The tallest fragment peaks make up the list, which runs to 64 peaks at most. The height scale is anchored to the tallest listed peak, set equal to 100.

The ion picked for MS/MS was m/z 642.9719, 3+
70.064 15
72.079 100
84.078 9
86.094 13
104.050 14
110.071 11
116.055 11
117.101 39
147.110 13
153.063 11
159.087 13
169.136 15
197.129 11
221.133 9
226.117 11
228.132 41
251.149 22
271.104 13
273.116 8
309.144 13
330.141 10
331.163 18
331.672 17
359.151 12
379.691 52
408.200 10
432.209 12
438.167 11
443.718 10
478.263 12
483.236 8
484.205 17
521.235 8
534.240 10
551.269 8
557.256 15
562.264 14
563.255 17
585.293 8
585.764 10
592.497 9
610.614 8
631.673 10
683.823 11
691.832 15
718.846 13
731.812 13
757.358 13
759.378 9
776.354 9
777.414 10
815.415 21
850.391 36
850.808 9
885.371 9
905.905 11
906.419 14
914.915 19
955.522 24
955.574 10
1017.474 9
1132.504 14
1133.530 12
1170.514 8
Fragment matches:
mz,ion
70.06,P immonium
72.08,V immonium
86.09,L/I immonium
104.05,M immonium
110.07,H immonium
147.11,y1
197.13,PV internal
226.12,AGP internal
228.13,b2
251.15,HI internal
273.12,y4-NH3 2+
331.16,y5 2+
359.15,y3-NH3
379.69,y6 2+
408.20,y7 2+
443.72,y8 2+
521.24,b8 2+
562.26,y4
691.83,y12 2+
757.36,y13 2+
776.35,b13 2+
815.42,y7
850.39,y14 2+
905.91,y15-NH3 2+
1017.47,y9
1132.50,y10
Putative peptide: VQWMHIDMAGPVWNDK
Match probability: 99%
Mods: none
Monoisotopic mass: 1925.8917 Da
Precursor error: +1.1 ppm
Cleavages seen: 12 of 15
Neutral mass: 1925.894 Da
Order not fixed by the main ion series: V1-Q2, H5-I6, N14-D15

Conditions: The origin of the sample is Morus alba. Recorded for this sample: material: suspension culture cells; extract: total protein, phenol extraction, tryptic digest; time: 24 h. The digest was prepared with trypsin. For these measurements the instrument was 6550 iFunnel Q-TOF LC/MS and fragmentation was done by CID.